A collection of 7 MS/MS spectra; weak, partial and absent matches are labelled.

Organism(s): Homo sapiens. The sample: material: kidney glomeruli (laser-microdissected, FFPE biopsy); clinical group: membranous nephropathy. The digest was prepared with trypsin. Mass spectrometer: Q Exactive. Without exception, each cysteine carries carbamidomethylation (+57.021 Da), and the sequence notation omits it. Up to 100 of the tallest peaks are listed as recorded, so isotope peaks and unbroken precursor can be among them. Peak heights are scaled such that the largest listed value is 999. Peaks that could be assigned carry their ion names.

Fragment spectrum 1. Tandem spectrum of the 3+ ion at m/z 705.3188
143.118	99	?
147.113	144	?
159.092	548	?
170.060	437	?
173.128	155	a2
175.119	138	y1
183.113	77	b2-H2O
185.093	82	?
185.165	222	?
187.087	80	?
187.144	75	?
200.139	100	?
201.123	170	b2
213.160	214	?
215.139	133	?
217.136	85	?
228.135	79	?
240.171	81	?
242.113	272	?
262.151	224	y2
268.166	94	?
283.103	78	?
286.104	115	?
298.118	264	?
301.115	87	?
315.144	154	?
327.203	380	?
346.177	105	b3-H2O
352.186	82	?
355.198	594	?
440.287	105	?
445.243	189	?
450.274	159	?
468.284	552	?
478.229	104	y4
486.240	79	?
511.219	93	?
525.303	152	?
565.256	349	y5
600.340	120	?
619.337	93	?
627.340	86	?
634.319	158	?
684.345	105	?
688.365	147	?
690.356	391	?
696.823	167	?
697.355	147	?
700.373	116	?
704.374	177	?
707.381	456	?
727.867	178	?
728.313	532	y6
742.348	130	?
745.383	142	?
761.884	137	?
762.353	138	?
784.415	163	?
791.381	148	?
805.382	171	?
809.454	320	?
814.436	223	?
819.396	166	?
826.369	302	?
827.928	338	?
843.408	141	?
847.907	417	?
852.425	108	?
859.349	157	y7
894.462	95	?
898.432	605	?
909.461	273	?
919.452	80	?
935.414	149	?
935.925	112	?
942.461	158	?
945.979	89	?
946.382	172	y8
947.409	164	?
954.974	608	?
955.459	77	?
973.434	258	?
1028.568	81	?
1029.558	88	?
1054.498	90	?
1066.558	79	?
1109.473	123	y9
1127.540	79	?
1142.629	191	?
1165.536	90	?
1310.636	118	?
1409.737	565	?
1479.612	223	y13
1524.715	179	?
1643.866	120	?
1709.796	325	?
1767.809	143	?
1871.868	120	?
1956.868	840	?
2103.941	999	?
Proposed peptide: LSYLSAPGSEYSMYSTDSR
Conf.: probable
Molecular formula: C91H136N22O34S | Mass error: +1.7 ppm | Protein: Tight junction protein 1 (TJP1, Q07157) | Species: Homo sapiens | Residues the ladder does not order: L1-S2, Y3-A6, P7-E10, T16-D17

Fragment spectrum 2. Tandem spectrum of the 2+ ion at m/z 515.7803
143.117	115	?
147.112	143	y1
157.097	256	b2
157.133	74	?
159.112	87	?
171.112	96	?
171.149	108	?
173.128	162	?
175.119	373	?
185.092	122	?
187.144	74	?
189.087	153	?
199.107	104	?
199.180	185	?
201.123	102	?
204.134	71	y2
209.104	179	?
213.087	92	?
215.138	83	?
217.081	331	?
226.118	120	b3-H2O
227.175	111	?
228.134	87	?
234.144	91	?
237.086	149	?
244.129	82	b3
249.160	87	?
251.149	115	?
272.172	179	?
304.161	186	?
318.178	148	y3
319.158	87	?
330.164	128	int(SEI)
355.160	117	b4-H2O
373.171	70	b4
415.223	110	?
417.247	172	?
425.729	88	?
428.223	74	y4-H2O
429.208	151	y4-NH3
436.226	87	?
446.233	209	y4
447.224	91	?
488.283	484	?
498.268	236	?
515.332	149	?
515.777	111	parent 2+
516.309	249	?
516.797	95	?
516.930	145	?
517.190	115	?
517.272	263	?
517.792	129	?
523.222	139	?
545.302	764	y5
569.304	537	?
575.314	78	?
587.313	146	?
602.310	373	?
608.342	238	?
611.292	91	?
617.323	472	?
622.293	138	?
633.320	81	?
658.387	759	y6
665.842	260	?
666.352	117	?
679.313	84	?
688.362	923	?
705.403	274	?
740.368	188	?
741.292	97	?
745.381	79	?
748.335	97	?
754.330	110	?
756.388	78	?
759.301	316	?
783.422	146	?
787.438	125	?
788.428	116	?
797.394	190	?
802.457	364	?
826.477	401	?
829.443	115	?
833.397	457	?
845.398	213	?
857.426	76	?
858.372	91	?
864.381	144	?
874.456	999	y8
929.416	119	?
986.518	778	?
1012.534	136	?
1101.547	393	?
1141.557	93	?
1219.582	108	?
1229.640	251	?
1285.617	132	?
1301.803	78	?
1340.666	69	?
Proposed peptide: GVSEIVQNGK
Conf.: secure
Molecular formula: C43H75N13O16 | Mass error: +0.6 ppm | Protein: Fatty acid-binding protein, liver (FABP1, P07148) | Species: Homo sapiens | Residues the ladder does not order: G1-V2

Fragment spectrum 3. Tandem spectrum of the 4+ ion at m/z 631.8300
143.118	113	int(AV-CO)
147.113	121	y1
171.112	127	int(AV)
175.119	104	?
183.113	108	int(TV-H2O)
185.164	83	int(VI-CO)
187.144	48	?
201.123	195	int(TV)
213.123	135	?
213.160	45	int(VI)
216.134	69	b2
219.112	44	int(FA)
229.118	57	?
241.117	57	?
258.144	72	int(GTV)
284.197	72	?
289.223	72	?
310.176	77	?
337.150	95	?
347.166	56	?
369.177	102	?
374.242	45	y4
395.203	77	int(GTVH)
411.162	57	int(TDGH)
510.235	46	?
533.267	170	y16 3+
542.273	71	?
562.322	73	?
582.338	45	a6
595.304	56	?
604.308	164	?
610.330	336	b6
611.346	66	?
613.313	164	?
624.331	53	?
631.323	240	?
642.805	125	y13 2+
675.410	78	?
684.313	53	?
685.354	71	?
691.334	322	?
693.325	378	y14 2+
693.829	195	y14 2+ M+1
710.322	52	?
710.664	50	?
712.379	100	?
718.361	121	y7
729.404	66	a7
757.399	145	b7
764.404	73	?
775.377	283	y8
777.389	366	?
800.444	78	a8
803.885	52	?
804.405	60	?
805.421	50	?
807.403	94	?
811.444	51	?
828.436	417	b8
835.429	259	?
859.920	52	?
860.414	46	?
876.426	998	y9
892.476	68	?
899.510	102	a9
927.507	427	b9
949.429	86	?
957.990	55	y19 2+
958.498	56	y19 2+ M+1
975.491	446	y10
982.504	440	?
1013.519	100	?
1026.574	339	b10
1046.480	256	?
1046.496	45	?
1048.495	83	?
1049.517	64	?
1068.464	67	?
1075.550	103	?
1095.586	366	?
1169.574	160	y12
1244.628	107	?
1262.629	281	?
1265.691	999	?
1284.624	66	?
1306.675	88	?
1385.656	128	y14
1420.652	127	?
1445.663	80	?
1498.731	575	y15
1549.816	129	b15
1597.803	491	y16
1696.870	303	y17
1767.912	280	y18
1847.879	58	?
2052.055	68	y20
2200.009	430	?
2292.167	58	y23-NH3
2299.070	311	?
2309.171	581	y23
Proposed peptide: SKGTVHFAVVITDGHVTGSPCGGIK
Conf.: secure
Molecular formula: C110H178N32O34S | Mass error: +0.2 ppm | Protein: Collagen alpha-2(VI) chain (COL6A2, P12110) | Species: Homo sapiens | Residues the ladder does not order: S1-K2, G3-V5, G14-H15, S19-C21, G22-I24

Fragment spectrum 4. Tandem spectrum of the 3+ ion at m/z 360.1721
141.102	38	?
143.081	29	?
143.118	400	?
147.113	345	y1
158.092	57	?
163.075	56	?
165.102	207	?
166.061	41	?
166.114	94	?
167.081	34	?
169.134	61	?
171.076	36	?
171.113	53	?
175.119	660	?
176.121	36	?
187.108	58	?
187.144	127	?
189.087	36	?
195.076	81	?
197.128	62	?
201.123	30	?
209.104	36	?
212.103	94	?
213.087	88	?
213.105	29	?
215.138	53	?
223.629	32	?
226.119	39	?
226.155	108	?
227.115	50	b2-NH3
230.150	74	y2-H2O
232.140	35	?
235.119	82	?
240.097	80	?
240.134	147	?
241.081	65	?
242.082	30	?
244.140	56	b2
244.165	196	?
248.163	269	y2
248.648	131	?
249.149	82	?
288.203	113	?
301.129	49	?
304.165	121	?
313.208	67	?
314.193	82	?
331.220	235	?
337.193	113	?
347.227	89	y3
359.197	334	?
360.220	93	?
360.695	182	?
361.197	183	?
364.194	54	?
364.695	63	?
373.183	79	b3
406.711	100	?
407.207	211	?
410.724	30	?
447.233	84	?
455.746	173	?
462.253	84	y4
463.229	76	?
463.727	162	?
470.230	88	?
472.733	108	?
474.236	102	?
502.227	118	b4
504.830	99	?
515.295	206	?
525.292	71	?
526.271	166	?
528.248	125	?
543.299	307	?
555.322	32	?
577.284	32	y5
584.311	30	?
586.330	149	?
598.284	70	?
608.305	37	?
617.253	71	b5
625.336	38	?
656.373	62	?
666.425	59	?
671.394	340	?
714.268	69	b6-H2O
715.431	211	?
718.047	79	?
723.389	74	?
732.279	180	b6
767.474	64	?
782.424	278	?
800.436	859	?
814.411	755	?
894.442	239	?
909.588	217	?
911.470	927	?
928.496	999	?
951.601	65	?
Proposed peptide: SREEDDVTK
Conf.: probable
Molecular formula: C42H71N13O20 | Mass error: +0.6 ppm | Protein: Wolframin (WFS1, O76024) | Species: Homo sapiens | Residues the ladder does not order: S1-R2

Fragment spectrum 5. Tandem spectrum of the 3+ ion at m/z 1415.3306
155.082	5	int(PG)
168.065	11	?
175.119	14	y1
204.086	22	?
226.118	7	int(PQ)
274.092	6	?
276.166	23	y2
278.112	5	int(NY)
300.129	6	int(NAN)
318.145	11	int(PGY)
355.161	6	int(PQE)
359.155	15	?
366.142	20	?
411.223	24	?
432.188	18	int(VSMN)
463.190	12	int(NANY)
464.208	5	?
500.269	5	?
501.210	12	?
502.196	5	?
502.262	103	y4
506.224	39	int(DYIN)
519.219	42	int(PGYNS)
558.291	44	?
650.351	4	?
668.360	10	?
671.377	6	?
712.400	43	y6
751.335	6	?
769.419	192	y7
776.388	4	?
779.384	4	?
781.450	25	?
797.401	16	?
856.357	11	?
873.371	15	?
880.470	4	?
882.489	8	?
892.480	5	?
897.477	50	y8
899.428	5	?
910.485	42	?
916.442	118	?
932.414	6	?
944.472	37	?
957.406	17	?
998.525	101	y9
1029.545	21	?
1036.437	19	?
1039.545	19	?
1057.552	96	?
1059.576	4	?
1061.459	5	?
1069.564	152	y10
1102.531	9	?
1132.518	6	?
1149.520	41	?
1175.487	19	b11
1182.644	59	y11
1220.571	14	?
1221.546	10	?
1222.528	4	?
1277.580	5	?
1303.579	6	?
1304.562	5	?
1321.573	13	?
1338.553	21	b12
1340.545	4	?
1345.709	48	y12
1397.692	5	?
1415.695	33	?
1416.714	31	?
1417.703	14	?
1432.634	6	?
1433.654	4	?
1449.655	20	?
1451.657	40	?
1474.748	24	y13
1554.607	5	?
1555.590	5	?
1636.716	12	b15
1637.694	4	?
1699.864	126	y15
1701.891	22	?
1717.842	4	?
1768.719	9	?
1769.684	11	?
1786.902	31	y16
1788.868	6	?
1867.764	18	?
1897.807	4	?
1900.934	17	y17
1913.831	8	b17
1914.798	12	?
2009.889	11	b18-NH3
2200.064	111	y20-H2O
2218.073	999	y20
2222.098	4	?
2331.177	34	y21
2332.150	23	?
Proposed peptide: LVSMNEEEGADYINANYIPGYNSPQEYIATQGPLPETR
Conf.: secure
Molecular formula: C186H279N47O65S | Mass error: +0.2 ppm | Protein: Receptor-type tyrosine-protein phosphatase O (PTPRO, Q16827) | Species: Homo sapiens | Residues the ladder does not order: L1-D11, I13-A15, N16-Y17, P19-Y21, P24-Q25, P33-L34, P35-E36

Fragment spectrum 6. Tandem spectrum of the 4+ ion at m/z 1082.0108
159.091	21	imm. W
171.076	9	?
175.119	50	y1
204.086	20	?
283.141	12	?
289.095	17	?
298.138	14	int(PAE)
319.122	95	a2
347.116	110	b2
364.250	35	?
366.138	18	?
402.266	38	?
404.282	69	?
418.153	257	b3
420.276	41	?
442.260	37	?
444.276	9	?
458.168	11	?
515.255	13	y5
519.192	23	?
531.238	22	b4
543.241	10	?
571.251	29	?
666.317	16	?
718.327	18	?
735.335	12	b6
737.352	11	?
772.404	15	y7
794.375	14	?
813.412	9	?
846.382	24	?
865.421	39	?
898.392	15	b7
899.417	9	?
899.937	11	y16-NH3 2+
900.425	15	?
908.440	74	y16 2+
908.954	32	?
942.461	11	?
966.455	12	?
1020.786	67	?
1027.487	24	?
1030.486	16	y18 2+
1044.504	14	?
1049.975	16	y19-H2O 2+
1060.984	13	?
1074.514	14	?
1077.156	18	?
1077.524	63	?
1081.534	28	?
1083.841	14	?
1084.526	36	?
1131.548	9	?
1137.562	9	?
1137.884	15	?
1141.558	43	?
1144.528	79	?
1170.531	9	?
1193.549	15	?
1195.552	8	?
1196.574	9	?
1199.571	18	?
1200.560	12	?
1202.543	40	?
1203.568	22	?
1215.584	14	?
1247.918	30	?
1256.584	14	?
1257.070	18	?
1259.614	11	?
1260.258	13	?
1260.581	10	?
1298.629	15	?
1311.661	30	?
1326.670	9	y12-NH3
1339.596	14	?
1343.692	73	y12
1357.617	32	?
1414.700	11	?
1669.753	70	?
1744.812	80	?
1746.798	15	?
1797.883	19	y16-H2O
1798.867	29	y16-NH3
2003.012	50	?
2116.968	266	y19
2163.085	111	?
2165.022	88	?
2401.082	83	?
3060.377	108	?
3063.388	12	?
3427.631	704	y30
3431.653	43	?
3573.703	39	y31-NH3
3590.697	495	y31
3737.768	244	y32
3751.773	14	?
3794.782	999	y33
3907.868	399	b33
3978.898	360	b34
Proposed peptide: CWALGFYPAEITLTWQRDGEDQTQDTELVETRPAGDR
Conf.: probable
Molecular formula: C188H282N52O64S | Mass error: +0.2 ppm | Protein: HLA class I histocompatibility antigen, B alpha chain (HLA-B, P01889) | Species: Homo sapiens | Residues the ladder does not order: C1-W2, P8-D18, E20-D21, Q22-D25, T26-E30, T31-R32, G35-D36

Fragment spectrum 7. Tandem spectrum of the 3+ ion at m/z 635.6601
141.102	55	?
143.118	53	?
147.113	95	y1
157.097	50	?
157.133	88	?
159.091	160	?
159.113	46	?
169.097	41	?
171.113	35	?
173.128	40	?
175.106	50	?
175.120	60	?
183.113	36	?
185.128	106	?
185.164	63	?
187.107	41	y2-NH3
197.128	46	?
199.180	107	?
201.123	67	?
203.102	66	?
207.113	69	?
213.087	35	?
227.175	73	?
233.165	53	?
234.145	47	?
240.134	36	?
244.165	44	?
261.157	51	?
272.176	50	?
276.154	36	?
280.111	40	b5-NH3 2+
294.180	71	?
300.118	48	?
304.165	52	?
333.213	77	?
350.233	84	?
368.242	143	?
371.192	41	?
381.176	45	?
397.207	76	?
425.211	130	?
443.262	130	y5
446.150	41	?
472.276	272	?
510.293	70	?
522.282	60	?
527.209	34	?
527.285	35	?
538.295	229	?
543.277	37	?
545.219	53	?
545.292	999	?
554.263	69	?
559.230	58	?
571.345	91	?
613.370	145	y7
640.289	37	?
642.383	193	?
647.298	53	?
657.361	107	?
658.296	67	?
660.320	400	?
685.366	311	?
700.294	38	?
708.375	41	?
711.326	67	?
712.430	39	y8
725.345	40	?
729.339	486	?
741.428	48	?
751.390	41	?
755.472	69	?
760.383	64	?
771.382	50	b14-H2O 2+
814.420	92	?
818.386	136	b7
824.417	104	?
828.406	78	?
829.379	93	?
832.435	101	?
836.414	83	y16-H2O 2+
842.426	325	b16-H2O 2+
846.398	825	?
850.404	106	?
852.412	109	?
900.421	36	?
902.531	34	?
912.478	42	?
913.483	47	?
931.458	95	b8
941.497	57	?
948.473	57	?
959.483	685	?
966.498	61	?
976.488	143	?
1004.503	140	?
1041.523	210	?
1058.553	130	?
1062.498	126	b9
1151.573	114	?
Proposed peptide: SKAECEILMMVGLPAAGK
Conf.: uncertain